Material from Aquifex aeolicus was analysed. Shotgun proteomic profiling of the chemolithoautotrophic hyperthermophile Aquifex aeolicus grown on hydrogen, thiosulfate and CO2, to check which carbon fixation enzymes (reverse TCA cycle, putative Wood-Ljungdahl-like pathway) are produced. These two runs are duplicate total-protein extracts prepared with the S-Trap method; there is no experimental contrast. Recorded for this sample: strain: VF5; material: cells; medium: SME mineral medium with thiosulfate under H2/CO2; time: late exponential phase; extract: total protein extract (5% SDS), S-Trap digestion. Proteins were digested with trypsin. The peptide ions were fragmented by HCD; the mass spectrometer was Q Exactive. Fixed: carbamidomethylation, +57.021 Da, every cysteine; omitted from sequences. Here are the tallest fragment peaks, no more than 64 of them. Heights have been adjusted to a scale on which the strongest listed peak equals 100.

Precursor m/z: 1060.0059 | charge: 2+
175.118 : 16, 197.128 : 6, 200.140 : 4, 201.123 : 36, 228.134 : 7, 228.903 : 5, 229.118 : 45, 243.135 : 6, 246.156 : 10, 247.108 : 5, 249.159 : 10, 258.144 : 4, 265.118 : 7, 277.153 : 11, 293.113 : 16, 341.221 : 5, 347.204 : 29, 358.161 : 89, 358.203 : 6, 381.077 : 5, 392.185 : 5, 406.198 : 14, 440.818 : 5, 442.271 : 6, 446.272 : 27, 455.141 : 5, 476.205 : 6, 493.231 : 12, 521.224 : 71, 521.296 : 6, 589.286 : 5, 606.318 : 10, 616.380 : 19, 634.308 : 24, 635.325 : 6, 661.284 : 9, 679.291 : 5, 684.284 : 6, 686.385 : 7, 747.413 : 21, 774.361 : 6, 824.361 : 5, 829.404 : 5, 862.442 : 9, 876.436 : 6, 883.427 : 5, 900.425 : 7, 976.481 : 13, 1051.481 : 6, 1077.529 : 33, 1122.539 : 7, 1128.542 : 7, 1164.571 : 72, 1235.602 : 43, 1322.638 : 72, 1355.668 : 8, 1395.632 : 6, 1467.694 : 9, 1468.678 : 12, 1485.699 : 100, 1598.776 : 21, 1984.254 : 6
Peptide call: DIEYIYSASTNDMGIVTAR
ID confidence: near certain, 99%
Mass error: +1.6 ppm
Bonds covered: 16 of 18
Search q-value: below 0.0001
Taxon: Aquifex aeolicus
Observed mass: 2117.997 Da
Order not fixed by the main ion series: D1-I2, G14-I15
Matched peaks: 175.12: y1, 201.12: a2, 229.12: b2, 243.14: int IE, 246.16: y2, 249.16: int YI-CO, 265.12: int EY-CO, 277.15: int YI, 293.11: int EY, 347.20: y3, 358.16: b3, 406.20: int IEY, 446.27: y4, 493.23: a4, 521.22: b4, 616.38: y6, 634.31: b5, 747.41: y7, 862.44: y8, 976.48: y9, 1051.48: precursor-NH3^2+, 1077.53: y10, 1164.57: y11, 1235.60: y12, 1322.64: y13, 1467.69: y14-H2O, 1468.68: y14-NH3, 1485.70: y14, 1598.78: y15